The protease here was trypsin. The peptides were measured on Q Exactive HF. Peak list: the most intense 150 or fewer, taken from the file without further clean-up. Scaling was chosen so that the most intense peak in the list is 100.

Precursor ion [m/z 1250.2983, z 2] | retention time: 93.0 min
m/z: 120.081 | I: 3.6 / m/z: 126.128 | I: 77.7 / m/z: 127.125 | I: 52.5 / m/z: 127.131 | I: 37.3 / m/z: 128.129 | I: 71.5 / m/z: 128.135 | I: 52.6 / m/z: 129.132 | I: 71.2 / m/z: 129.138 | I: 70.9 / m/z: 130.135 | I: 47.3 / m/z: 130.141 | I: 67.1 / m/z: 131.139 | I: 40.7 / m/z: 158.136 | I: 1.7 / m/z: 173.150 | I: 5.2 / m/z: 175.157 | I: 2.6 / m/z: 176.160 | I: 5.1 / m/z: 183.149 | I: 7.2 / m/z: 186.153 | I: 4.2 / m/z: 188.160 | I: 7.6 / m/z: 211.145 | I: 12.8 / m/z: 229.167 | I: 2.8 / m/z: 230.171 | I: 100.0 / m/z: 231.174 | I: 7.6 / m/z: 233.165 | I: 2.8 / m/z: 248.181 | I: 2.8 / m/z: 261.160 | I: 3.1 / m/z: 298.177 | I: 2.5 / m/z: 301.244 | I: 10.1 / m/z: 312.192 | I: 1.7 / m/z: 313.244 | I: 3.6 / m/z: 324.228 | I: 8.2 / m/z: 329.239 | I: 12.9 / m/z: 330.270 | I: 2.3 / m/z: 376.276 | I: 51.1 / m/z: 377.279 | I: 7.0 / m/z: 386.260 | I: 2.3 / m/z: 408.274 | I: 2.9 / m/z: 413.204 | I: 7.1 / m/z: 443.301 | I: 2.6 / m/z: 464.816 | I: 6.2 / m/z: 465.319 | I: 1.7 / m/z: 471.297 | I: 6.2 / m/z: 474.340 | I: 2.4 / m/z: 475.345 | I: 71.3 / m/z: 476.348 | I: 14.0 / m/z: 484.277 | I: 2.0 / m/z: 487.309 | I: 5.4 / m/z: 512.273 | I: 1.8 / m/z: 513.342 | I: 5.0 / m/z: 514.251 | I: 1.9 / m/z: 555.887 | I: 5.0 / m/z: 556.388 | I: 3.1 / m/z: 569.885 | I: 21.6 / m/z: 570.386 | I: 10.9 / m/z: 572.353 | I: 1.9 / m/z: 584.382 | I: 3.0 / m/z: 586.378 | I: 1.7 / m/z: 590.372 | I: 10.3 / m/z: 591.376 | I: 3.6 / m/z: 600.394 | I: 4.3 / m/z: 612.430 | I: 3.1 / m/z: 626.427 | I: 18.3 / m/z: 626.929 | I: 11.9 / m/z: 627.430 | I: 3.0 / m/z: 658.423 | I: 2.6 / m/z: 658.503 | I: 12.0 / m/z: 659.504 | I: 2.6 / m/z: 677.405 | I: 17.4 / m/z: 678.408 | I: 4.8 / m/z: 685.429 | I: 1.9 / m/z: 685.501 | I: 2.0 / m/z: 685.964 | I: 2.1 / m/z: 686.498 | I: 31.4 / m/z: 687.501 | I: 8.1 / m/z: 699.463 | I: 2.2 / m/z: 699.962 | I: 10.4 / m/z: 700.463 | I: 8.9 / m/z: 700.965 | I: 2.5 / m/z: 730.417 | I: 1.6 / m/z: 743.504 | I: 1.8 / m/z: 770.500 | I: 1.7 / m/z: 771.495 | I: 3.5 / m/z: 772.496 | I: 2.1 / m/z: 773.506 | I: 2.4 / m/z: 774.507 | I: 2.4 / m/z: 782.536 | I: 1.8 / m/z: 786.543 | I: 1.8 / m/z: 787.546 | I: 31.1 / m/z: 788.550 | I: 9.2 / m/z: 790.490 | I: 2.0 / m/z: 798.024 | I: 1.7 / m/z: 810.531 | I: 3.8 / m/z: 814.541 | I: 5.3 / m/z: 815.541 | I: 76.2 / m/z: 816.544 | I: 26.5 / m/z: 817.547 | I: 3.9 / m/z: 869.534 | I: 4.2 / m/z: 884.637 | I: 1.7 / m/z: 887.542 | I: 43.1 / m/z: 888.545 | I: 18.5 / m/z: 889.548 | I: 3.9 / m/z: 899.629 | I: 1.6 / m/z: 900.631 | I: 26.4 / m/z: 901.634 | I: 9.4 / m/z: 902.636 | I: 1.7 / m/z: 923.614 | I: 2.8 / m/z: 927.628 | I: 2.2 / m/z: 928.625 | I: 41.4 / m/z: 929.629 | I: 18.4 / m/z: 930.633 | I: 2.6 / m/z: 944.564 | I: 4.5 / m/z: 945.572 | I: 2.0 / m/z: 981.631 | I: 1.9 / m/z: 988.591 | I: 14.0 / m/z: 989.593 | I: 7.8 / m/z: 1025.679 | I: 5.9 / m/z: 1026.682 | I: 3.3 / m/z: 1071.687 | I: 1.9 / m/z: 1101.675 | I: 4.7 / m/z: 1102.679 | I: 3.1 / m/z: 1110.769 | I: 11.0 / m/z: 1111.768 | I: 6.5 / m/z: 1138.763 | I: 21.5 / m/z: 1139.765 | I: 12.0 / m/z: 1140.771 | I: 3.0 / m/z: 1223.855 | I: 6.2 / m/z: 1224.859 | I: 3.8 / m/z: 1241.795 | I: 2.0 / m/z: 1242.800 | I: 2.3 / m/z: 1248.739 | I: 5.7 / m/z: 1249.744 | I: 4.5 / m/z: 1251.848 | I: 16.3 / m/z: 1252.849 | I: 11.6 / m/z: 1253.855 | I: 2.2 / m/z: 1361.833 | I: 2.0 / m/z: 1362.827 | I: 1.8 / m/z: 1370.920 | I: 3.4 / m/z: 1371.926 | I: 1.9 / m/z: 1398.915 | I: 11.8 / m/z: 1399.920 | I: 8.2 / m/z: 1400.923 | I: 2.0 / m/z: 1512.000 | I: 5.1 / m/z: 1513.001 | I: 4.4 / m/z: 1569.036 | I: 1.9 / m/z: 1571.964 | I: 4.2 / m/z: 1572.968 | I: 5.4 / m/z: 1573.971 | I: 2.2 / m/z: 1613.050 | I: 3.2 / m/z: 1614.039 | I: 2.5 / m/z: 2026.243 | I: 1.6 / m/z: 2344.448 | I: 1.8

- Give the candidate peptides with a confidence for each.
  [TMT6plex]-VK[TMT6plex]ELPLIFITPLSDVK[TMT6plex]
Confidence in the match: 99%
Other candidates: -

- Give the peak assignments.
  {"376.28": "y1 +K[TMT6plex]", "475.35": "y2 +V", "590.37": "y3 +D", "677.41": "y4 +S", "790.49": "y5 +L", "887.54": "y6 +P", "988.59": "y7 +T", "1101.68": "y8 +I", "1361.83": "y10 +IF", "1571.96": "y12 +PL", "329.24": "b1 +[TMT6plex]-V", "686.50": "b2 +K[TMT6plex]", "815.54": "b3 +E", "928.63": "b4 +L", "1025.68": "b5 +P", "1138.76": "b6 +L", "1398.92": "b8 +IF", "699.96": "b8^2+", "1512.00": "b9 +I", "1613.05": "b10 +T", "869.53": "y6-H2O", "798.02": "b10-H2O^2+", "301.24": "a1", "658.50": "a2", "787.55": "a3", "900.63": "a4", "1110.77": "a6", "1370.92": "a8", "183.15": "internal LP-CO", "211.15": "internal LP", "233.17": "internal IF-CO", "261.16": "internal IF", "298.18": "internal PLS", "312.19": "internal ITP", "324.23": "internal LPL", "413.20": "internal PLSD", "471.30": "internal PLIF", "487.31": "internal K[TMT6plex]E", "512.27": "internal PLSDV", "584.38": "internal PLIFI", "600.39": "internal K[TMT6plex]EL", "685.43": "internal PLIFIT", "120.08": "imm F", "230.17": "whole tag", "126.13": "tag reporter", "127.13": "tag reporter", "127.13": "tag reporter", "128.13": "tag reporter", "128.14": "tag reporter", "129.13": "tag reporter", "129.14": "tag reporter", "130.14": "tag reporter", "130.14": "tag reporter", "131.14": "tag reporter", "231.17": "whole tag 13C", "377.28": "y1 13C", "476.35": "y2 13C", "591.38": "y3 13C", "659.50": "a2 13C", "678.41": "y4 13C", "687.50": "b2 13C", "700.46": "b8^2+ 13C", "700.97": "b8^2+ 13C2", "788.55": "a3 13C", "816.54": "b3 13C", "817.55": "b3 13C2", "888.55": "y6 13C", "889.55": "y6 13C2", "901.63": "a4 13C", "902.64": "a4 13C2", "929.63": "b4 13C", "930.63": "b4 13C2", "989.59": "y7 13C", "1026.68": "b5 13C", "1102.68": "y8 13C", "1111.77": "a6 13C", "1139.77": "b6 13C", "1140.77": "b6 13C2", "1362.83": "y10 13C", "1371.93": "a8 13C", "1399.92": "b8 13C", "1400.92": "b8 13C2", "1513.00": "b9 13C", "1572.97": "y12 13C", "1573.97": "y12 13C2"}

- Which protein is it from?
  Titin (Ttn, A2ASS6), residues 13624 to 13639.

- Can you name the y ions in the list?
  y1, y2, y3, y4, y5, y6, y7, y8, y10 and y12.